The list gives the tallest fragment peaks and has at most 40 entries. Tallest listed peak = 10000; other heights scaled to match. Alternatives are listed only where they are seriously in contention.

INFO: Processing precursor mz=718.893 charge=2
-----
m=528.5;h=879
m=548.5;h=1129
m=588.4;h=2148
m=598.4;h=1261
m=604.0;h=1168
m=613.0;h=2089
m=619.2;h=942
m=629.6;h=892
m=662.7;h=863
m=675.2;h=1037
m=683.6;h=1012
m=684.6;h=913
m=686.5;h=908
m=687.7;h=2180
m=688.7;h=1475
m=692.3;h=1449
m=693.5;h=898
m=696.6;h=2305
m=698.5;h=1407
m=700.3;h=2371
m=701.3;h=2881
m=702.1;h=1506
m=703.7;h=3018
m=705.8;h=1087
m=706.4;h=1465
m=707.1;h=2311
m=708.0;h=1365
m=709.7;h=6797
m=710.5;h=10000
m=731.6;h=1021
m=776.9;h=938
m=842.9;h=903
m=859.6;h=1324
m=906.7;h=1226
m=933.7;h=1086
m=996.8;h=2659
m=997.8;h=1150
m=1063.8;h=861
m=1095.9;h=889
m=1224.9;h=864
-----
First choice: LVEVHQELDNLK
Conf.: firm, 99%
Chemical formula: C63H105N17O21; Calculated monoisotopic mass: 1435.7671 Da; Explained intensity: 30%; Backbone bonds with an ion: 7 of 11; Measured neutral mass: 1435.771 Da; Order taken from the database: E7-D9, N10-K12
What each peak is: 709.7 precursor-H2O++, 996.8 y8, 613.0 y10++, 706.4 b6, 859.6 y7, 997.8 y8 13C, 548.5 y9++, 731.6 y6, 1095.9 y9, 1224.9 y10, 662.7 y11++, 1063.8 b9

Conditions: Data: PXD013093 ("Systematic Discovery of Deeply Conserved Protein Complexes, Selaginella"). The sample comes from Selaginella moellendorffii. Native extract in Tris/NaCl/NP40 buffer; SEC or triple-column ion exchange (PolyWax, PolyWax, PolyCAT) HPLC fractionation; SP3 or ultrafiltration buffer exchange, reduction/alkylation, trypsin digest, C18 desalting; 75 min data-dependent LC-MS/MS on Orbitrap Fusion/Lumos. Conditions of this sample: run type: fraction series; material: green tissue; extract: native protein extract, size exclusion chromatography; fraction: SEC fraction 23. Proteins were subjected to digestion with trypsin. Instrument for these spectra: Orbitrap Fusion Lumos. Fragment tolerance: 0.5 m/z.